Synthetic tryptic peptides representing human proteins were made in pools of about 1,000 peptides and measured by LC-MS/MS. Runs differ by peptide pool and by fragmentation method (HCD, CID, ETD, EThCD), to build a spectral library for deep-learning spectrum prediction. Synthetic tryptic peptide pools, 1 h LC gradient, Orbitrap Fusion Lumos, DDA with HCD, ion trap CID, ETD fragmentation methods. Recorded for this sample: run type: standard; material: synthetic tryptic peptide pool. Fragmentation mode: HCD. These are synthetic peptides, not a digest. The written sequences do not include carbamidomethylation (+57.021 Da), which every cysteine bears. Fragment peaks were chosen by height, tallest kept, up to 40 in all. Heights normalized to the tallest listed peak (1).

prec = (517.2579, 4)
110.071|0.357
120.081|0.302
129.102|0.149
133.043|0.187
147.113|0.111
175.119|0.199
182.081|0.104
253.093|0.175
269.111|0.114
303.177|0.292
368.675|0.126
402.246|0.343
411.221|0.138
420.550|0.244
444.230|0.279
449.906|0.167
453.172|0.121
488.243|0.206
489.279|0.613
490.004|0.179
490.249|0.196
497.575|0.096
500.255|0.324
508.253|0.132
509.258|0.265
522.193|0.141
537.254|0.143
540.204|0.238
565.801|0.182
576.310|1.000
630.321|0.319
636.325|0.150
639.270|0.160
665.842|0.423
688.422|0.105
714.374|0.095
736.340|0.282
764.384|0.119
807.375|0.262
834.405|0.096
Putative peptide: HDAESVLKHLEACSSVQR, 0.99
Modified residues: only the fixed ones | Molecular formula: C85H140N28O30S | Precursor mass error: +0.7 ppm | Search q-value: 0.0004 | Precursor neutral mass: 2065.002 Da | Termini: one end was not made by the enzyme
Fragment matches:
- 110.071: H immonium
- 133.043: C(cam) immonium
- 175.119: y1
- 253.093: b2
- 303.177: y2
- 368.675: y6²⁺
- 402.246: y3
- 420.550: b11³⁺
- 444.230: b12³⁺
- 453.172: b4
- 489.279: y4
- 497.575: b13³⁺
- 500.255: b9-H2O²⁺
- 509.258: b9²⁺
- 522.193: b5-H2O
- 540.204: b5
- 565.801: b10²⁺
- 576.310: y5
- 630.321: b11²⁺
- 639.270: b6
- 665.842: b12²⁺
- 714.374: y12²⁺
- 736.340: y6
- 807.375: y7